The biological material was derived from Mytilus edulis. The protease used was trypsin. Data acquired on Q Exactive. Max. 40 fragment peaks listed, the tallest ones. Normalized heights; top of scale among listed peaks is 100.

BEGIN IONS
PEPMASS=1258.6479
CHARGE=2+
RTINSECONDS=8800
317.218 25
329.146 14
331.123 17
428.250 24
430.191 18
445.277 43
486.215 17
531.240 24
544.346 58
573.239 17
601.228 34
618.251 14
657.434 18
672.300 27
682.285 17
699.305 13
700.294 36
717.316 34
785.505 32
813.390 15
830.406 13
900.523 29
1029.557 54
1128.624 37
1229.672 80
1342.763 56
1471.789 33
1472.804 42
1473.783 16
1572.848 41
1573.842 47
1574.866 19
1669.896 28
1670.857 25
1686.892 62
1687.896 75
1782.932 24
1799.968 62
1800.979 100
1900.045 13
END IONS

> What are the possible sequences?
WTTDNVLNTEITVEDQIVQGLK
Certainty: confident, 99%
Not ruled out: none close

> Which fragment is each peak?
317.218: y3; 329.146: int DNV; 331.123: int TDN; 428.250: y4-NH3; 430.191: int TDNV; 445.277: y4; 544.346: y5; 601.228: b5-NH3; 618.251: b5; 657.434: y6; 699.305: b6-H2O; 700.294: b6-NH3; 717.316: b6; 830.406: b7; 900.523: y8; 1029.557: y9; 1128.624: y10; 1229.672: y11; 1342.763: y12; 1471.789: y13; 1472.804: y13+i; 1572.848: y14; 1573.842: y14+i; 1686.892: y15; 1687.896: y15+i; 1782.932: y16-NH3; 1799.968: y16; 1800.979: y16+i